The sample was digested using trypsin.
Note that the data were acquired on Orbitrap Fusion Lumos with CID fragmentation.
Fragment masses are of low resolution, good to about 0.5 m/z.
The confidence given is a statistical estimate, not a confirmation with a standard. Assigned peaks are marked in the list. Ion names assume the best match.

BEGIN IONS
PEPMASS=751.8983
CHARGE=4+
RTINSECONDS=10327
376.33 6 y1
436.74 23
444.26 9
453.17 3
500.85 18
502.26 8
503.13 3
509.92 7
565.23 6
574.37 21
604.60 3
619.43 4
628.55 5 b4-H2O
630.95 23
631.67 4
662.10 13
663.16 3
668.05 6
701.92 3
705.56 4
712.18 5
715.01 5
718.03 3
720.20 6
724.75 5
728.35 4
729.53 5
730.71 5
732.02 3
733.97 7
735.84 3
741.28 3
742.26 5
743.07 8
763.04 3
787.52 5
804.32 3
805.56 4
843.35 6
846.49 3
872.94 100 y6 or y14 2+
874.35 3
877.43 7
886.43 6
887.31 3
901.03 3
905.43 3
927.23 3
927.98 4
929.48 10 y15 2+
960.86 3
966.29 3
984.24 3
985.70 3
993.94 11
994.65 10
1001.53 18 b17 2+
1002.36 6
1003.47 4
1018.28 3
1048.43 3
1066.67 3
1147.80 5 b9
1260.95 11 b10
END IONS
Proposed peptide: [TMT6plex]-TTDVTGTIELPEGVEMVMPGDNIK[TMT6plex] (fairly high)
Modifications: a TMT 6/10/11-plex tag on the N-terminus and a TMT 6/10/11-plex tag on K24 | Molecular formula: C124[13C]8H220N28[15N]2O44S2 | Calculated monoisotopic mass: 3003.5550 Da | Explained intensity: 32%